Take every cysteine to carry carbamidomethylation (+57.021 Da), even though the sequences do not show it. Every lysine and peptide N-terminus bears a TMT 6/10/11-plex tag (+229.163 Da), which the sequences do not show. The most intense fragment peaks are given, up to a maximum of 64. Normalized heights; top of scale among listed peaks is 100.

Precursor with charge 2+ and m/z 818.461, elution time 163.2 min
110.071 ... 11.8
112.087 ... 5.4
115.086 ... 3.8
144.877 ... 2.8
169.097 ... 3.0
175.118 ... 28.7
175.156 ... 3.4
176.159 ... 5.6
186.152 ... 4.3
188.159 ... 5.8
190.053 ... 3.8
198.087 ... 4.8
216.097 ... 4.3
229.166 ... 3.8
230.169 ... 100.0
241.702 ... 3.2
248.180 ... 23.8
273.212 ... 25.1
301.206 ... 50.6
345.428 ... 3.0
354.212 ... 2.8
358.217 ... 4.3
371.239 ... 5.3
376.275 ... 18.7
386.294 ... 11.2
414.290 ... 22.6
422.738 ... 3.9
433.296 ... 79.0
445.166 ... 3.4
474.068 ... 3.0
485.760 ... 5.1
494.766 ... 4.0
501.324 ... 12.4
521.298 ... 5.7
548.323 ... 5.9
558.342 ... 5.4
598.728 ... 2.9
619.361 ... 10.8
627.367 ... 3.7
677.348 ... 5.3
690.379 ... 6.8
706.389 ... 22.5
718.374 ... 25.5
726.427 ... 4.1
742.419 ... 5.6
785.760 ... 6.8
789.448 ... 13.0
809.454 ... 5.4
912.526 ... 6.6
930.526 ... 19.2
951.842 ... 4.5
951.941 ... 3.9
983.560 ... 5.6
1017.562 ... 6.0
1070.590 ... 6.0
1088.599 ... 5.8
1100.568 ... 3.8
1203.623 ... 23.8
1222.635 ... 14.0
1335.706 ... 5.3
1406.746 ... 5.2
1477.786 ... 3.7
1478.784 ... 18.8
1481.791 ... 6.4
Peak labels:
y1+: 376.275
y2+: 433.296
y3+: 548.323
y4+: 619.361
y5+: 706.389
y10+: 1222.635
y11+: 1335.706
b1+: 301.206
b2+: 414.290
b3+: 501.324
b4+: 558.342
b5+: 718.374
b7+: 930.526
b8+: 1017.562
b9+: 1088.599
b10+: 1203.623
b7-H2O+: 912.526
b9-H2O+: 1070.590
a1+: 273.212
a2+: 386.294
a5+: 690.379
precursor-H2O++: 809.454
whole tag: 230.169
Best match: AISGCVLSADGK
Certainty: secure, 99%
Intensity explained: 66%; Cleavages seen: 10 of 11

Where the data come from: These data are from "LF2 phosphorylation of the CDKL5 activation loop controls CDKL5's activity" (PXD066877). Species sampled: Chlamydomonas reinhardtii. The proteins had been digested by trypsin. Note that fragmentation was by HCD.